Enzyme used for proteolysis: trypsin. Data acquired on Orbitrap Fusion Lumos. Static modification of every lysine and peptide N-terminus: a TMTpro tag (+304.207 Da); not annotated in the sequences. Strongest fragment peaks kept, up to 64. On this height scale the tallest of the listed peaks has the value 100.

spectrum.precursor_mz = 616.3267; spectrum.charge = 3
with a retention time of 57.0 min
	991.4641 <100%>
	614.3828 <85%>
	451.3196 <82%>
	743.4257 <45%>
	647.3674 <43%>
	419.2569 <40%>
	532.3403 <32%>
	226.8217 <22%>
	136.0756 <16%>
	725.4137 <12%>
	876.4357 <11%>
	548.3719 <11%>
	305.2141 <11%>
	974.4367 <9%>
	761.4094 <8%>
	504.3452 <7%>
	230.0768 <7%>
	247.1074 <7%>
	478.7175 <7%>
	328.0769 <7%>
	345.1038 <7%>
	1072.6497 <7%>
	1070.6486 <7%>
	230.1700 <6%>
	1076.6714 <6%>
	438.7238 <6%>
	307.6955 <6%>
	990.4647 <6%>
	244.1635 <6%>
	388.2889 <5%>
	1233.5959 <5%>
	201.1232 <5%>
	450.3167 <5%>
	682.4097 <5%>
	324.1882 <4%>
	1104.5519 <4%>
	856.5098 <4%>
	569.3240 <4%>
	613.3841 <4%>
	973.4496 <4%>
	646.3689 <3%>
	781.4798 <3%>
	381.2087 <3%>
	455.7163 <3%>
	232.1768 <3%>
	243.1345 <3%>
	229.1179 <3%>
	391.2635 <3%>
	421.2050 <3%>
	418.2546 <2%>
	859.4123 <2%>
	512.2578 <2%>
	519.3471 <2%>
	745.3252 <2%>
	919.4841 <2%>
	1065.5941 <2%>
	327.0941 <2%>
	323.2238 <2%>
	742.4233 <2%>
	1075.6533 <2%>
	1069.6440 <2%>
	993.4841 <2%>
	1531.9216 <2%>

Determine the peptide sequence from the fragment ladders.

The precursor has m/z 616.3267 and charge 3+, which gives a neutral mass of 1845.958 Da.

Here is the y series, read from the C-terminus and starting from water plus a proton (19.018):
y1 451.3196: +432.3018 = K(+304.21)
y2 614.3828: +163.0632 = Y
y3 743.4257: +129.0429 = E
y4 856.5098: +113.0841 = L/I
Interval from the last y ion to the full peptide (MH+): 990.46 = a gap (residues unknown)

Stepping through the b ions from the N-terminus, beginning from a proton (1.007):
b1 419.2569: +418.2496 = N with the terminal +304.21
b2 532.3403: +113.0834 = L/I
b3 647.3674: +115.0271 = D
b4 761.4094: +114.0420 = N
b5 876.4357: +115.0263 = D
b6 991.4641: +115.0284 = D
b7 1104.5519: +113.0878 = L/I
b8 1233.5959: +129.0440 = E
The gap from the last b ion to the whole peptide (MH+, less water) is 595.36, which corresponds to a gap, perhaps K(+304.21) + Y

For the matched peptide, NLDNDDIEYK, the calculated mass is 1845.961 Da. The mass differences alone cannot distinguish L from I.

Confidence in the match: 0.99
Ion assignments:
  991.4641 b6+
  614.3828 y2+
  451.3196 y1+
  743.4257 y3+
  647.3674 b3+
  419.2569 b1+
  532.3403 b2+
  136.0756 imm(Y)
  725.4137 y3-H2O+
  876.4357 b5+
  305.2141 intact tag
  974.4367 b6-NH3+
  761.4094 b4+
  504.3452 a2+
  230.0768 internal DN
  345.1038 internal DND
  307.6955 y2++
  1233.5959 b8+
  201.1232 internal LD-CO
  1104.5519 b7+
  856.5098 y4+
  973.4496 b6-H2O+
  243.1345 internal IE
  229.1179 internal LD
  391.2635 a1+
  859.4123 b5-NH3+